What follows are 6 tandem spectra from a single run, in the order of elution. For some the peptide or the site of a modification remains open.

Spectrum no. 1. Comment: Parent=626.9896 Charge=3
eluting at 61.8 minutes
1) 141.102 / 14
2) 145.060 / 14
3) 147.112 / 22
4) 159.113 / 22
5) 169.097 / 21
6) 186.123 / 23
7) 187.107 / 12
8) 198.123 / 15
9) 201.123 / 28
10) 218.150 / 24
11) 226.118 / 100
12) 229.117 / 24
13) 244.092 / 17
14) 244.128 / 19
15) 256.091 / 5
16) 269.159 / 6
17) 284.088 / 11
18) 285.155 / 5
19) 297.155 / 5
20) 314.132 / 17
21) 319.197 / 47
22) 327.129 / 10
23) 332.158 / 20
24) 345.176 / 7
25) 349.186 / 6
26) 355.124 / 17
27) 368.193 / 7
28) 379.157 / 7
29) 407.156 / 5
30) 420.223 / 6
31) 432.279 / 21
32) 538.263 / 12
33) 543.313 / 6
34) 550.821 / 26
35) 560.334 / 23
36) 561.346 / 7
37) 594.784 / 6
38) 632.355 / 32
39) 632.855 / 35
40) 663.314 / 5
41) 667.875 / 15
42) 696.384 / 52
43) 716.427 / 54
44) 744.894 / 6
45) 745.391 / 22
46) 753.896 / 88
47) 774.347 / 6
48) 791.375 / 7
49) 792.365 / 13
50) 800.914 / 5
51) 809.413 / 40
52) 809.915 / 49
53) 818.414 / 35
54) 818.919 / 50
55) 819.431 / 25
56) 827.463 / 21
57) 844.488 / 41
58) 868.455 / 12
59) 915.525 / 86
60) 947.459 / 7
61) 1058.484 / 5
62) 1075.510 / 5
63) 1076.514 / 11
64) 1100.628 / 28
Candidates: {"GSVENGAYK(+58.01)AQGVQLTAK": 0.65}
Identified fragments:
* 226.12 = b3-H2O
* 753.90 = y14 2+
* 915.53 = y9
* 716.43 = y7
* 818.92 = y15 2+ iso1
* 809.92 = y15-NH3 2+
* 319.20 = y3
* 844.49 = y8
* 809.41 = y15-H2O 2+
* 632.86 = y11 2+
* 818.41 = y15 2+
* 201.12 = y2-NH3
* 218.15 = y2
* 229.12 = int(VE)
* 560.33 = y5
* 745.39 = y14-NH3 2+
* 159.11 = int(SV-CO)
* 147.11 = y1
* 432.28 = y4
* 169.10 = int(SV-H2O)
* 827.46 = y8-NH3
* 244.13 = b3
* 244.09 = int(EN)
* 145.06 = b2
* 187.11 = int(SV)
* 744.89 = y14-H2O 2+
* 543.31 = y5-NH3
* 285.16 = int(QGV)

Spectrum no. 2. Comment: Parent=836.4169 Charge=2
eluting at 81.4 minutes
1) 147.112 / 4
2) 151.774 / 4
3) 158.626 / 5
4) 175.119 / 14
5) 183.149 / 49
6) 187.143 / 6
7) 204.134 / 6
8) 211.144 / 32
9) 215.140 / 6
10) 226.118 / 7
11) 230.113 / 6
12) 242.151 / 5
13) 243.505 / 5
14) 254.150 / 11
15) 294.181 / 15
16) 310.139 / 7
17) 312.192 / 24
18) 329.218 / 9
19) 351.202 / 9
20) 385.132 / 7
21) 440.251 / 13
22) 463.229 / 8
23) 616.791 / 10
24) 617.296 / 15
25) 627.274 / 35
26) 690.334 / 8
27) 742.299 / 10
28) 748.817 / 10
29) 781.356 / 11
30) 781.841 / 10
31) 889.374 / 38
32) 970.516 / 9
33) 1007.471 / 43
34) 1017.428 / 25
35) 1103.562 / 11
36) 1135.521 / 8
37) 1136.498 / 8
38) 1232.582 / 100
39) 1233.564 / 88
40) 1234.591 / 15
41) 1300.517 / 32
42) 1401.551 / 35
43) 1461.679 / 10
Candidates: {"PITQPGAPETAEEFGK": 0.99}
Elemental formula: C74H114N18O26
Theoretical neutral mass: 1670.8152 Da
Explained intensity: 46%
Cleavages seen: 8 of 15
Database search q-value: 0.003
Protein: Endonuclease MutS2 (mutS2, A0A1Z3NA11)
Species: Bdellovibrio bacteriovorus
Identified fragments:
* 1232.58 = y12
* 183.15 = a2
* 1007.47 = y9
* 211.14 = b2
* 312.19 = b3
* 294.18 = b3-H2O
* 617.30 = y12 2+ iso1
* 440.25 = b4
* 1461.68 = y14
* 616.79 = y12 2+
* 351.20 = y3
* 1135.52 = y11
* 226.12 = int(QP)
* 204.13 = y2
* 230.11 = int(TQ)
* 215.14 = int(IT)
* 187.14 = int(IT-CO)
* 147.11 = y1

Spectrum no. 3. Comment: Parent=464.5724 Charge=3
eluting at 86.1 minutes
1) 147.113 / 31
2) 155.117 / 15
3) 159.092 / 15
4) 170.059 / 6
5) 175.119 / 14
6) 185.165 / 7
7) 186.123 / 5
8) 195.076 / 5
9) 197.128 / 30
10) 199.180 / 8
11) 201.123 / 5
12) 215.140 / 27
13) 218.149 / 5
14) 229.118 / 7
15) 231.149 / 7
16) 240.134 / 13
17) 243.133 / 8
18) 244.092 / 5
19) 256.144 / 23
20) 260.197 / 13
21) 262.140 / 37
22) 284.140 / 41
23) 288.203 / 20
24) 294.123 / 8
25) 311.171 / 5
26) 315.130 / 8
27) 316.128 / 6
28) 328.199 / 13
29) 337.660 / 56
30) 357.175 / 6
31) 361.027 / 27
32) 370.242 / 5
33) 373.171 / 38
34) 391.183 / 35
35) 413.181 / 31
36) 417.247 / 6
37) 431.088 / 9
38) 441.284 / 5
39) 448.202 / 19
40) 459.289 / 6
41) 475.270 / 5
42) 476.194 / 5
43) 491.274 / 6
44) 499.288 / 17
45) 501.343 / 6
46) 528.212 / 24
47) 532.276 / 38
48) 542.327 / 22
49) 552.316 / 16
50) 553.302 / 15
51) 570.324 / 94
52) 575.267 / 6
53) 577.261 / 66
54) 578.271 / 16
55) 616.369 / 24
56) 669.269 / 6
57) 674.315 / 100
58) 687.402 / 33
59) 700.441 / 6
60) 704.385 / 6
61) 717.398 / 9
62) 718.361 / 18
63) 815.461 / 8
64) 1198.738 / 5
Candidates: {"KQIEAFPWEDK isolated at M+1": 0.99}
Elemental formula: C65H95N15O19
Theoretical neutral mass: 1389.6929 Da
Explained intensity: 62%
Cleavages seen: 8 of 10
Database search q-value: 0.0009
Protein: Iron-containing redox enzyme family protein (B9G79_06940, A0A1Z3N7A0)
Species: Bdellovibrio bacteriovorus
Identified fragments:
* 674.32 = y5
* 570.32 = b5
* 577.26 = y4
* 337.66 = y5 2+
* 284.14 = int(PW)
* 373.17 = y3-H2O
* 262.14 = y2
* 391.18 = y3
* 147.11 = y1
* 413.18 = int(PWE)
* 215.14 = int(IE-CO)
* 528.21 = int(PWED)
* 256.14 = int(PW-CO)
* 542.33 = a5
* 499.29 = b4
* 552.32 = b5-H2O
* 553.30 = b5-NH3
* 159.09 = Imm-W
* 240.13 = b2-NH3
* 717.40 = b6
* 243.13 = int(IE)
* 316.13 = int(WE)
* 370.24 = b3

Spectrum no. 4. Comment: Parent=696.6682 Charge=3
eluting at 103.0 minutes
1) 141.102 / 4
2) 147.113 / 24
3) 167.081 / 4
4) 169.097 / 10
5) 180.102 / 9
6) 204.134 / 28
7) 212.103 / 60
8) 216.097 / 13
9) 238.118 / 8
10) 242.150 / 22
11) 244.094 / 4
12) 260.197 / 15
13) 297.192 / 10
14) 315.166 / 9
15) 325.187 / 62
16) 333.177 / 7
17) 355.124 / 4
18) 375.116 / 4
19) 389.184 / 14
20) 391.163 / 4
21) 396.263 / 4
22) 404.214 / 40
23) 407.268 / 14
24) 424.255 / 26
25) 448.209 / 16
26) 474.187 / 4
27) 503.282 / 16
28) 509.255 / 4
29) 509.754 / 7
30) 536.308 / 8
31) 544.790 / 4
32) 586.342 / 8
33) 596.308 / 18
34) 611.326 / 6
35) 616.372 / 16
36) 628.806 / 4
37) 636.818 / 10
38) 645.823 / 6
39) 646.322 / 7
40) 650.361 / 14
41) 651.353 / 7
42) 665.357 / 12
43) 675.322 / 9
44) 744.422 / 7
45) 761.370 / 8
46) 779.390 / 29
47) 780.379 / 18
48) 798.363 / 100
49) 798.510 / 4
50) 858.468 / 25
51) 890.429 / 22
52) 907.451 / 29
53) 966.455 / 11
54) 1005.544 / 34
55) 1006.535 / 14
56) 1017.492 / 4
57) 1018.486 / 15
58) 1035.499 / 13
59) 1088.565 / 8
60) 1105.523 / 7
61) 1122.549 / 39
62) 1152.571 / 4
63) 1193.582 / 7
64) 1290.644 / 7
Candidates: {"PNIVGDSDPASQQENEFLK": 0.99}
Elemental formula: C89H138N24O34
Theoretical neutral mass: 2086.9807 Da
Explained intensity: 66%
Cleavages seen: 15 of 18
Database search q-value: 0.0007
Protein: Flagellar motor switch protein FliG C-terminal domain-containing protein (B9G79_14110, A0A1Z3NB04)
Species: Bdellovibrio bacteriovorus
Identified fragments:
* 798.36 = b8
* 325.19 = b3
* 212.10 = b2
* 1122.55 = y9
* 907.45 = y7
* 779.39 = y6
* 204.13 = y3 2+
* 424.26 = b4
* 147.11 = y1
* 890.43 = y7-NH3
* 596.31 = b6
* 260.20 = y2
* 1018.49 = y8-NH3
* 650.36 = y5
* 407.27 = y3
* 1035.50 = y8
* 216.10 = int(SQ)
* 966.46 = b10
* 297.19 = a3
* 636.82 = y11-H2O 2+
* 169.10 = int(PA)
* 761.37 = y6-H2O
* 536.31 = y4
* 509.75 = y8-NH3 2+
* 1193.58 = y10
* 1290.64 = y11
* 646.32 = y11 2+ iso1
* 1105.52 = y9-NH3
* 645.82 = y11 2+
* 141.10 = int(PA-CO)
* 244.09 = int(EN)
* 1017.49 = y8-H2O
* 396.26 = a4
* 375.12 = int(GDSD)
* 509.26 = y8-H2O 2+
* 391.16 = int(NEF)

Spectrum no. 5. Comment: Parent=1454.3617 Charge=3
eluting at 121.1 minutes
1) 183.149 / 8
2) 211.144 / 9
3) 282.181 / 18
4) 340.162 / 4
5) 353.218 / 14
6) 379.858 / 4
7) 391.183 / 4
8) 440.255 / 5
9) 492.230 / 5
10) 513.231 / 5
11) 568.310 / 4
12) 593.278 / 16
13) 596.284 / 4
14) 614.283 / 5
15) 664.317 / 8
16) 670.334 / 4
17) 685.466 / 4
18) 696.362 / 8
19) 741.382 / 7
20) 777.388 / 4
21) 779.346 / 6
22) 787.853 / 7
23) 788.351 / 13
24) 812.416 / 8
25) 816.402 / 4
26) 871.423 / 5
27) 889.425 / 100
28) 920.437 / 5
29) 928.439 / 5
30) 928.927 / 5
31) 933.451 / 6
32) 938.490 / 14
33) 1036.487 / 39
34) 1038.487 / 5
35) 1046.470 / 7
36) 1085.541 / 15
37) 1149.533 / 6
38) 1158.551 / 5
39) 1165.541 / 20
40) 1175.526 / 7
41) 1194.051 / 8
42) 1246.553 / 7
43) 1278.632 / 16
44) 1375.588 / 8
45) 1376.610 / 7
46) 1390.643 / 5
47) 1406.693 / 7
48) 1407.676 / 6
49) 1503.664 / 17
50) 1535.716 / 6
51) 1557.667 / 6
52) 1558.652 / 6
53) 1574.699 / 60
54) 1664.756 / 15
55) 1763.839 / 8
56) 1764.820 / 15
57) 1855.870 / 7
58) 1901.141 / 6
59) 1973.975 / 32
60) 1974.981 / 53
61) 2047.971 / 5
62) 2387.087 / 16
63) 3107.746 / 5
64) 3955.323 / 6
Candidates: {"NPQQQAHQNEAEQAPLAASTEAAPIVEEQLEFPQATTDEK isolated at M+2": 0.99}
Elemental formula: C185H288N52O70
Theoretical neutral mass: 4358.0575 Da
Explained intensity: 75%
Cleavages seen: 22 of 39
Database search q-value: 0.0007
Protein: Putative sec-independent protein translocase protein (tatB, Q6MGQ8)
Species: Bdellovibrio bacteriovorus
Identified fragments:
* 889.43 = y8
* 1574.70 = b14
* 1974.98 = y17 iso1
* 1036.49 = y9
* 1973.98 = y17
* 1165.54 = y10
* 282.18 = int(APL)
* 1503.66 = b13
* 1278.63 = y11
* 593.28 = y5
* 1664.76 = y14
* 353.22 = int(APLA)
* 788.35 = b14 2+ iso1
* 211.14 = int(PL)
* 183.15 = int(PL-CO)
* 664.32 = y6
* 1375.59 = b12
* 696.36 = int(PIVEEQ)
* 1763.84 = y15
* 1175.53 = b10
* 1406.69 = y12
* 787.85 = b14 2+
* 1246.55 = b11
* 1855.87 = b17
* 1046.47 = b9
* 1557.67 = b14-NH3
* 1535.72 = y13
* 779.35 = b14-NH3 2+
* 1149.53 = b22-NH3 2+
* 614.28 = int(PQATTD)
* 928.44 = b17 2+
* 871.42 = y8-H2O
* 492.23 = y4
* 596.28 = b5
* 340.16 = b3
* 391.18 = y3

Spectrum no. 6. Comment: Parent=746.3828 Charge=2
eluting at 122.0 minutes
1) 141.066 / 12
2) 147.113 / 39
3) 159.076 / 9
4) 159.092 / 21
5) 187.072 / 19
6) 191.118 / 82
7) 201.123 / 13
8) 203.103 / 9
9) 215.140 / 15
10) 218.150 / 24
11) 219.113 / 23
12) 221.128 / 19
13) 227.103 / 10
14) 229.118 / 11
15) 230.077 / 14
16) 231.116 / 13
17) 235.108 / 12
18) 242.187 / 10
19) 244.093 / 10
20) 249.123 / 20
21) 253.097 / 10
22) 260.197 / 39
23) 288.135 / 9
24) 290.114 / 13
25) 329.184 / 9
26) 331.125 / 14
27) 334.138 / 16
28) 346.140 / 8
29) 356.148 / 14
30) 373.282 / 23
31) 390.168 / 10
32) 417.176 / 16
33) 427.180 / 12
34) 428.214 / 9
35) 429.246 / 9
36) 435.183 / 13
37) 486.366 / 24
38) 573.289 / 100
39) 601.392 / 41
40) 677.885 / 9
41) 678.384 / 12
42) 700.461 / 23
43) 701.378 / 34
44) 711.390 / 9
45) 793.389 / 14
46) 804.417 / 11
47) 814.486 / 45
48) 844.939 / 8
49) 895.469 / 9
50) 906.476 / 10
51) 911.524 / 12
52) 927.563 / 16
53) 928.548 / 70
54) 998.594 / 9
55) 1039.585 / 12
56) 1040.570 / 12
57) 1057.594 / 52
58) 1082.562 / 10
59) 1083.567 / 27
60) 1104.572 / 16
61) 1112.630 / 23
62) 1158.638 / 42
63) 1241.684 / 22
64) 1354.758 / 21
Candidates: {"ADFTENNVDLLLK": 0.90}
Elemental formula: C66H106N16O23
Theoretical neutral mass: 1490.7617 Da
Explained intensity: 35%
Cleavages seen: 10 of 12
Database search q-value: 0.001
Protein: Carbamoyl phosphate synthase large subunit (carB, A0A1Z3NB39)
Species: Bdellovibrio bacteriovorus
Identified fragments:
* 928.55 = y8
* 1057.59 = y9
* 1158.64 = y10
* 601.39 = y5
* 260.20 = y2
* 147.11 = y1
* 486.37 = y4
* 373.28 = y3
* 700.46 = y6
* 187.07 = b2
* 334.14 = b3
* 417.18 = b4-H2O
* 1039.59 = y9-H2O
* 911.52 = y8-NH3
* 1040.57 = y9-NH3
* 242.19 = y2-H2O
* 159.08 = a2

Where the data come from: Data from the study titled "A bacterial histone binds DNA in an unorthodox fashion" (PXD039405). Sample conditions: organism: Bdellovibrio bacteriovorus; material: cells; extract: whole cell extract; method: Q Exactive, HCD, 120 min gradient. For digestion, trypsin was used. The data were collected using HCD fragmentation.